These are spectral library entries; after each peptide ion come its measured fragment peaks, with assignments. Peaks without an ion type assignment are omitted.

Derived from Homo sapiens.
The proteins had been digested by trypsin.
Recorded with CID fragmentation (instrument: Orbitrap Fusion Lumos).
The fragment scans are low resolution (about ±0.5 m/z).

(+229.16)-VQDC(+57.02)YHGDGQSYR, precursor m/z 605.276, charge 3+
301.22 (9%) [a1]
460.34 (63%) [y8²⁺]
516.93 (38%) [b6²⁺]
545.46 (20%) [b7²⁺]
572.27 (48%) [b3]
593.91 (11%) [b8-H2O²⁺]
599.36 (13%) [precursor-H2O³⁺]
610.22 (15%) [y5]
621.91 (31%) [y10²⁺]
732.29 (29%) [b4]
782.25 (100%) [y7]
783.29 (22%) [y7 iso1]
811.45 (11%) [b12-H2O²⁺]
895.43 (54%) [b5]
896.40 (14%) [b5 iso1]
919.42 (21%) [y8]
Match probability: 0.99